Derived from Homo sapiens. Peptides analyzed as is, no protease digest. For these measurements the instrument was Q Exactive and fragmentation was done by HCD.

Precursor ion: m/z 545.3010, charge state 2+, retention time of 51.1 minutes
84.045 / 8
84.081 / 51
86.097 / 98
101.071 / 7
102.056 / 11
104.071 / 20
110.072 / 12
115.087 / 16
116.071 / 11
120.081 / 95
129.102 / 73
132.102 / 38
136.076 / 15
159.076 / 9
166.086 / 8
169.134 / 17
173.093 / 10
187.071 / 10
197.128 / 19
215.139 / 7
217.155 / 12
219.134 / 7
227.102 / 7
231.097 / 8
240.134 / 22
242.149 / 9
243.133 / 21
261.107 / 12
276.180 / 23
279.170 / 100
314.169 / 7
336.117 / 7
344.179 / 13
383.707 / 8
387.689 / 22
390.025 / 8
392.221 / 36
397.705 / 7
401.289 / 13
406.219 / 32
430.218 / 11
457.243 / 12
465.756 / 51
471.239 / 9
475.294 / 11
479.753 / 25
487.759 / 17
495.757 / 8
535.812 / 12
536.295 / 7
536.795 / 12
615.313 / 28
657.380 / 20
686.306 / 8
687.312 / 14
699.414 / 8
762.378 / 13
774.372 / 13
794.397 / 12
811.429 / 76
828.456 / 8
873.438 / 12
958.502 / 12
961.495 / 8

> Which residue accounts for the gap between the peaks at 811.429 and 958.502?
The difference is 147.073, which corresponds to phenylalanine (F), residue mass 147.068.

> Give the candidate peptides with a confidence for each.
KEKNDPVFL (99%)

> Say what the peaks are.
132.102: y1 | 279.170: y2 | 475.294: y4 | 961.495: y8 | 615.313: b5 | 811.429: b7 | 406.219: b7++ | 958.502: b8 | 479.753: b8++ | 240.134: b2-H2O | 794.397: b7-NH3 | 397.705: b7-NH3++ | 471.239: b8-NH3++ | 536.295: prec-H2O++ | 536.795: prec-NH3++ | 169.134: int PV-CO | 197.128: int PV | 84.045: E-H2O immonium | 84.081: K-NH3 immonium | 86.097: L/I immonium | 102.056: E immonium | 120.081: F immonium

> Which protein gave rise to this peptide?
Fanconi anemia group J protein (BRIP1, Q9BX63), residues 966 to 974.

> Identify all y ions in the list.
y1, y2, y4 and y8.

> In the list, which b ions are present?
b5, b7 and b8.